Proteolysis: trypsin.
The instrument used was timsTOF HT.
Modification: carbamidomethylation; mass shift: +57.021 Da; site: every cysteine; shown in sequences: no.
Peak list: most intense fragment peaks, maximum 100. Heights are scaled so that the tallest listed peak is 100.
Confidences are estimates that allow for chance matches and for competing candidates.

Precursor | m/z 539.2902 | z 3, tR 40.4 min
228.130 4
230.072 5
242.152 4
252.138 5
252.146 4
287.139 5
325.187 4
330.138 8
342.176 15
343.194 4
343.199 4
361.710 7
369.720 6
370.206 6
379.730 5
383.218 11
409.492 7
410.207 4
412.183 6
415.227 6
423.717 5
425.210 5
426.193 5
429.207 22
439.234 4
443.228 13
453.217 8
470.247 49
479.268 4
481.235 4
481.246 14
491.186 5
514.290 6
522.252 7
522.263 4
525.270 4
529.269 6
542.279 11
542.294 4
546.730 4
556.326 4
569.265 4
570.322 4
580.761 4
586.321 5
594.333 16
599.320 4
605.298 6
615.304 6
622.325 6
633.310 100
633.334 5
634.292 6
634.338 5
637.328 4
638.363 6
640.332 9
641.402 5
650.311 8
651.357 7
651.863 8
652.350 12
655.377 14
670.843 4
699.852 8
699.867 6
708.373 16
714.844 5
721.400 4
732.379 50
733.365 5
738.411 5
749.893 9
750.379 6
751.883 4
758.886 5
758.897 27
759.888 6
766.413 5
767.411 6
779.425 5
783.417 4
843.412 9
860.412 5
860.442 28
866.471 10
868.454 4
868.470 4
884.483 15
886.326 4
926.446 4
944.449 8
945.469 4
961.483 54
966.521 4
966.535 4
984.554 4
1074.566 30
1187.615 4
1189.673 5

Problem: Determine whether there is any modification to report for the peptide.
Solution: No, nothing to report.

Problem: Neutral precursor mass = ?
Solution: 1614.849 Da. Working: subtract the proton mass 1.00728 from the m/z, then multiply by 3.

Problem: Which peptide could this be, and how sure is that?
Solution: VTNNLLTQVYSAHR, confident, 99%

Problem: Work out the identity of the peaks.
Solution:
325.187  int. LTQ-H2O
330.138  int. TNN
342.176  int. NNL
343.199  int. LTQ
383.218  y3
412.183  b4-NH3
429.207  b4
443.228  int. TNNL
453.217  y4-NH3
470.247  y4
481.246  y8^2
525.270  b5-NH3
542.294  b5
594.333  y10^2
615.304  y5-H2O
633.310  y5
651.357  y11^2
651.863  y11^2 M+1
655.377  b6
708.373  y12^2
732.379  y6
738.411  b7-H2O
749.893  y13-H2O^2
750.379  y13-NH3^2
758.897  y13^2
843.412  y7-NH3
860.442  y7
866.471  b8-H2O
884.483  b8
961.483  y8
966.521  b9-NH3
1074.566  y9

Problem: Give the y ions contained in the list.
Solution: y3, y4, y5, y6, y7, y8, y9, y10, y11, y12 and y13.